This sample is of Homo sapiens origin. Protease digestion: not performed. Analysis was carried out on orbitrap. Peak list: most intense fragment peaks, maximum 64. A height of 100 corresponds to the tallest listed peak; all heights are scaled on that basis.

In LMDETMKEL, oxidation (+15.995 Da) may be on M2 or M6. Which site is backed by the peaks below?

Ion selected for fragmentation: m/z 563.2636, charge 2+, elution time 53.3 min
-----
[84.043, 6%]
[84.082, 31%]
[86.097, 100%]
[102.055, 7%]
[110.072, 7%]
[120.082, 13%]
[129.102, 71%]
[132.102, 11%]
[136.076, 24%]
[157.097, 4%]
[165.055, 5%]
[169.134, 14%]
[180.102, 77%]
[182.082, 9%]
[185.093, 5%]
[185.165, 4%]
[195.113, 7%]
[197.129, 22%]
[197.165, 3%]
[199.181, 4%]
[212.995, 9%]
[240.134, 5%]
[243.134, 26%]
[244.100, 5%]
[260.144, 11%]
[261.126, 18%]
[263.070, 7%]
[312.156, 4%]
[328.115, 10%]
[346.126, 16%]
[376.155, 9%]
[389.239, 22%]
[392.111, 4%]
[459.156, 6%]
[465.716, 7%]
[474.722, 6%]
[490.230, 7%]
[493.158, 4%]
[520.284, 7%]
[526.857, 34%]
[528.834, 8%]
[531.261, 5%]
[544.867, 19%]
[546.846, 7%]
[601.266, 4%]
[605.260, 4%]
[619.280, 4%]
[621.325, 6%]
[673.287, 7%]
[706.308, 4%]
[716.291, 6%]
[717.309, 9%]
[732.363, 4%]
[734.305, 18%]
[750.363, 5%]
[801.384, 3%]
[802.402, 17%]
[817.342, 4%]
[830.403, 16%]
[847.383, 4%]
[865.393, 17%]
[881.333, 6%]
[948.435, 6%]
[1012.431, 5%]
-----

Site = M2; peptide = LM[+15.9949]DETMKEL. On the basis of b(2) at 261.126, b(3) at 376.155 and y(4) at 520.284, the site that fits is M2, not M6.

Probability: 99%
Peak assignments: 84.043 -> E-H2O immonium; 84.082 -> K-NH3 immonium; 86.097 -> L/I immonium; 102.055 -> E immonium; 132.102 -> y(1); 197.129 -> b(2)-CH4SO; 243.134 -> y(2)-H2O; 261.126 -> b(2); 312.156 -> b(3)-CH4SO; 328.115 -> int. DET-H2O; 346.126 -> int. DET; 376.155 -> b(3); 389.239 -> y(3); 392.111 -> int. M[+15.9949]DE; 490.230 -> int. ETMK; 493.158 -> int. M[+15.9949]DET; 520.284 -> y(4); 531.261 -> precursor-CH4SO^2; 621.325 -> y(5); 673.287 -> b(6)-CH4SO; 732.363 -> y(6)-H2O; 750.363 -> y(6); 801.384 -> b(7)-CH4SO; 847.383 -> b(7)-H2O; 865.393 -> b(7); 948.435 -> y(8)-CH4SO; 1012.431 -> y(8)